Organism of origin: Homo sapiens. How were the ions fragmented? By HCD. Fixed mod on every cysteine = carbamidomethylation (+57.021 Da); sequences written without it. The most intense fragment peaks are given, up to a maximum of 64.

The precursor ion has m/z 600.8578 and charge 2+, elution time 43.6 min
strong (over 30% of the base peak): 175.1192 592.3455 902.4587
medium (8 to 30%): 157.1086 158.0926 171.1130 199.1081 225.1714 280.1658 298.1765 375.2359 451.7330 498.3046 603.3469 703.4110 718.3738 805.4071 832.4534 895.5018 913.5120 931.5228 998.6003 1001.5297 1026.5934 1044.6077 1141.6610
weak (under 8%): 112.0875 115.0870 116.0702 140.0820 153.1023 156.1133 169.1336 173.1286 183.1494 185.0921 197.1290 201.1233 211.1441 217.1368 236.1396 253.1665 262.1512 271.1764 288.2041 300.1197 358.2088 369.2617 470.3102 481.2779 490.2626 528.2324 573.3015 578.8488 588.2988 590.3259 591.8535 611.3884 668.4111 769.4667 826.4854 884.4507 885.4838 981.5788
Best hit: RLVELGTGSLR [99%]
Modifications: none
Error: +2.0 ppm
Share of listed intensity explained: 51%
Bonds covered: 9 of 10
From protein: Leucine-rich repeat and fibronectin type-III domain-containing protein 4 (LRFN4, Q6PJG9)
Protein's organism: Homo sapiens
Precursor neutral mass: 1199.701 Da
Ion assignments: 112.09 (imm R-NH3); 157.11 (y1-H2O); 158.09 (y1-NH3); 171.11 (int(LG)); 173.13 (int(SL-CO)); 175.12 (y1); 201.12 (int(SL)); 253.17 (b2-NH3); 271.18 (y2-NH3); 288.20 (y2); 358.21 (y3-NH3); 369.26 (b3); 375.24 (y3); 470.31 (a4); 481.28 (b4-NH3); 498.30 (b4); 573.30 (y6-NH3); 590.33 (y6); 591.85 (prec-H2O++); 592.35 (prec-NH3++); 611.39 (b5); 668.41 (b6); 703.41 (y7); 826.49 (b8); 832.45 (y8); 895.50 (b9-H2O); 913.51 (b9); 931.52 (y9); 998.60 (a10); 1026.59 (b10); 1044.61 (y10)